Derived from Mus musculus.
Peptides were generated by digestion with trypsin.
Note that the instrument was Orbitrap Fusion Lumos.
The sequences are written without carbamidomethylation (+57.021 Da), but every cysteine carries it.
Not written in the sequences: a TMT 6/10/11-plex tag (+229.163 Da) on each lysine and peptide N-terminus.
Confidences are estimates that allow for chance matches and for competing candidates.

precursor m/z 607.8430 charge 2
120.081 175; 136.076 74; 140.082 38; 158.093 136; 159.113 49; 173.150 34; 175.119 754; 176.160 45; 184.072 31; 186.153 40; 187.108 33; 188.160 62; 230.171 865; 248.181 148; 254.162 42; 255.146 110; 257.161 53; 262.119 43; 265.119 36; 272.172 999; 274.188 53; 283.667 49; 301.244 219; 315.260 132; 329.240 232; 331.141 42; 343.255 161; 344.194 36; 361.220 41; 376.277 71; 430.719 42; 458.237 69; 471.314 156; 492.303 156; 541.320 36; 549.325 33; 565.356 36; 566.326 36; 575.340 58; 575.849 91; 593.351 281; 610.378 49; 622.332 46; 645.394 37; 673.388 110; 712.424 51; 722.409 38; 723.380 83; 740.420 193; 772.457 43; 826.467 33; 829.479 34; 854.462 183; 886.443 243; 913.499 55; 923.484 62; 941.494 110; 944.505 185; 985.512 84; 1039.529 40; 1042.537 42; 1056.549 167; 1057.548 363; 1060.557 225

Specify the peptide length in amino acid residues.
A total of 8 residues.

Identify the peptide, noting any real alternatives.
VYTFNSVR
Certainty: very strong
Other candidates: none

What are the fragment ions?
175.12 y1
274.19 y2
361.22 y3
622.33 y5
723.38 y6
886.44 y7
329.24 b1
492.30 b2
593.35 b3
740.42 b4
854.46 b5
941.49 b6
158.09 y1-NH3
257.16 y2-NH3
344.19 y3-NH3
458.24 y4-NH3
575.34 b3-H2O
722.41 b4-H2O
923.48 b6-H2O
301.24 a1
565.36 a3
712.42 a4
826.47 a5
913.50 a6
159.11 internal SV-CO
187.11 internal SV
262.12 internal FN
265.12 internal YT
120.08 imm. F
136.08 imm. Y
230.17 intact tag

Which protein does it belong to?
Plasma membrane calcium-transporting ATPase 2 (Atp2b2, Q9R0K7), residues 554 to 561 (not unique: other genes encoding it, 3).

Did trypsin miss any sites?
It has none.

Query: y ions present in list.
y1, y2, y3, y5, y6 and y7.

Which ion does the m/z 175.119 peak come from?
mz=175.119; ion=y1; description=the last residue (R), charge 1+